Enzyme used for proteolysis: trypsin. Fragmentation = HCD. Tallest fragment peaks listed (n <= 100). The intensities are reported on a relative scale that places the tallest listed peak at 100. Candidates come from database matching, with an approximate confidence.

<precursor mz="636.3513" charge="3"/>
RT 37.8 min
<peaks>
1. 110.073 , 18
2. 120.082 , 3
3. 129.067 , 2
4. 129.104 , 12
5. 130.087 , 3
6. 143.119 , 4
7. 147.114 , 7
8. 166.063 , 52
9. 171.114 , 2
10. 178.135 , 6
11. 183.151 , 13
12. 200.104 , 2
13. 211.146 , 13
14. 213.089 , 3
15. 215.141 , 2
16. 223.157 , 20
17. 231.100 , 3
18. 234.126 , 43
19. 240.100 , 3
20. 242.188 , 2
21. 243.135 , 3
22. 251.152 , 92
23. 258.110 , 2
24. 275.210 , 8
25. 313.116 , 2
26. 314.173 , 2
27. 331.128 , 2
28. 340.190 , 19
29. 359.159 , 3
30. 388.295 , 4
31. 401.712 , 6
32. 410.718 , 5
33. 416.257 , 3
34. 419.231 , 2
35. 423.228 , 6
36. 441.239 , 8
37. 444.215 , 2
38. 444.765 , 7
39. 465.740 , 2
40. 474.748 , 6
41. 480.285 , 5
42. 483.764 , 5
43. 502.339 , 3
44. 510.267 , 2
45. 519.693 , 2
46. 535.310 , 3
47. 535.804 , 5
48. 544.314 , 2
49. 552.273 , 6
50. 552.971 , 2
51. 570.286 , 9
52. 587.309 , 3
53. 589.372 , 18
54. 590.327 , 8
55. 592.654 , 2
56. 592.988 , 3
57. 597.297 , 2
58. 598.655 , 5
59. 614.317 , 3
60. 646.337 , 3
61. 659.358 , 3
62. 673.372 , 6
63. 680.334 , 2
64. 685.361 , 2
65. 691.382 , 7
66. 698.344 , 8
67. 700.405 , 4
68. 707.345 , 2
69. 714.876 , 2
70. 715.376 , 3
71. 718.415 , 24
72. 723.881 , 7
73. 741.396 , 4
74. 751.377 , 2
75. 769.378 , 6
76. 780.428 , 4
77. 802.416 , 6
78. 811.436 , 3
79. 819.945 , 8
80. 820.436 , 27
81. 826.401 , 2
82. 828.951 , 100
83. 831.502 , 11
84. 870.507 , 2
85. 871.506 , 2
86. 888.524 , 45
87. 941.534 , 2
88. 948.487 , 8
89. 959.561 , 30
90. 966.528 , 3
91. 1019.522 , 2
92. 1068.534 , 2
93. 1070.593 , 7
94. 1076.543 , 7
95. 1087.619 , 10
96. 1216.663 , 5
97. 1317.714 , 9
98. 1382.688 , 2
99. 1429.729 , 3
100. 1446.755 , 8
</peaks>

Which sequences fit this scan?
IHPLETEQAGLESNLKK
Probability correct: 0.99
Could also be: nothing close

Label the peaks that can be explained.
110.073 is H immonium, 129.067 is int AG, 129.104 is y1-H2O+, 130.087 is y1-NH3+, 143.119 is int GL-CO, 147.114 is y1+, 171.114 is int GL, 183.151 is int PL-CO, 200.104 is int QA, 211.146 is int PL, 213.089 is int ET-H2O, 215.141 is int LE-CO, 223.157 is a2+, 231.100 is int ET, 240.100 is int EQ-H2O, 242.188 is int LK, 243.135 is int LE, 251.152 is b2+, 258.110 is int EQ, 275.210 is y2+, 313.116 is int ESN-H2O, 331.128 is int ESN, 340.190 is int PLE, 359.159 is int TEQ, 388.295 is y3+, 401.712 is b7-H2O++, 410.718 is b7++, 416.257 is y7++, 441.239 is int PLET, 444.215 is int LESN, 444.765 is y8++, 465.740 is b8-H2O++, 474.748 is b8++, 480.285 is y9++, 502.339 is y4+, 510.267 is b9++, 535.310 is y10-H2O++, 535.804 is y10-NH3++, 544.314 is y10++, 552.971 is y15+++, 570.286 is int PLETE, 589.372 is y5+, 598.655 is y16+++, 659.358 is y12++, 673.372 is b6-H2O+, 691.382 is b6+, 698.344 is int PLETEQ, 700.405 is y6-H2O+, 714.876 is y13-H2O++, 715.376 is y13-H2O++ isotope, 718.415 is y6+, 723.881 is y13++, 751.377 is b14-H2O++, 780.428 is y14++, 802.416 is b7-H2O+, 819.945 is y15-H2O++, 828.951 is y15++, 831.502 is y7+, 870.507 is y8-H2O+, 871.506 is y8-H2O+ isotope, 888.524 is y8+, 948.487 is b8+, 959.561 is y9+, 1019.522 is b9+, 1070.593 is y10-NH3+, 1076.543 is b10+, 1087.619 is y10+, 1216.663 is y11+, 1317.714 is y12+, 1429.729 is y13-NH3+, 1446.755 is y13+